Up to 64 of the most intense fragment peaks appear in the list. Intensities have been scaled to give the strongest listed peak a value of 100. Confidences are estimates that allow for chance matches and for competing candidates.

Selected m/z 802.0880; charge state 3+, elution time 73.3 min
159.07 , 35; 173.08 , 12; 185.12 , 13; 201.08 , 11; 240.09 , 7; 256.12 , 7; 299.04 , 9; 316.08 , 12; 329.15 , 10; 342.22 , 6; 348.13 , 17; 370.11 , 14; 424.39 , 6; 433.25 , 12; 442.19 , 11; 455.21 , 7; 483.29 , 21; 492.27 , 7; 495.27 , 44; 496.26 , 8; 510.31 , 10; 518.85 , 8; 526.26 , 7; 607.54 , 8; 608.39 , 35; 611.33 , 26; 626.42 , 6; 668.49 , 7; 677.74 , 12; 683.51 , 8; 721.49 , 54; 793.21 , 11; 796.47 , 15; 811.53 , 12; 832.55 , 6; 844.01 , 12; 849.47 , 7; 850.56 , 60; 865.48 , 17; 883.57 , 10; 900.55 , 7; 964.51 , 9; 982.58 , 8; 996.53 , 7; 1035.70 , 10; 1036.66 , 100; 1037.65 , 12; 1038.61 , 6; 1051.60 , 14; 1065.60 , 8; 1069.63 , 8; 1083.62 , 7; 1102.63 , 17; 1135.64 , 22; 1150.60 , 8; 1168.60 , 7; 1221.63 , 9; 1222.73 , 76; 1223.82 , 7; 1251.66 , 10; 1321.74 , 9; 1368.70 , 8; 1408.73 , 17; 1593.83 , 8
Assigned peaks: 185.12: y1; 348.13: y2; 495.27: y3; 608.39: y4; 721.49: y5; 850.56: y6; 1036.66: y7; 518.85: y7^2+; 1135.64: y8; 1222.73: y9; 1321.74: y10; 1408.73: y11; 1593.83: y13; 1102.63: y20^2+; 201.08: b2; 442.19: b5; 683.51: b8; 342.22: b8^2+; 811.53: b9; 996.53: b11; 1083.62: b12; 1368.70: b15; 832.55: y6-H2O; 424.39: b5-H2O; 1065.60: b12-H2O; 1251.66: b14-H2O; 626.42: b14-H2O^2+; 173.08: a2; 796.47: precursor-H2O^3+; 159.07: imm W; 496.26: y3 isotope; 1037.65: y7 isotope; 1223.82: y9 isotope
Top candidate: VTPGSGALQGQSVSVWELLFYR[+10.0083]
Probability: 0.99
Modifications: a heavy SILAC label on R22; Precursor mass error: -1.7 ppm; Backbone bonds with an ion: 15 of 21; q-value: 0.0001; Order taken from the database: V1-T2, P3-S5, G6-L8, G10-Q11

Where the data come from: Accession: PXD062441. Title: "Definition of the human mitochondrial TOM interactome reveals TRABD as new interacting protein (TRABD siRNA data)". The sample comes from Homo sapiens. Experimental condition: strain: HEK293 Flp-In T-REx; material: whole cell lysate; medium: SILAC DMEM high glucose with 10% dialyzed FBS; time: 72 h after siRNA transfection; silac mix: TRABD siRNA versus non-targeting siRNA. Proteins were proteolysed with trypsin. Measured on Orbitrap Ascend (HCD). The fragment scans are low resolution (about ±0.5 m/z).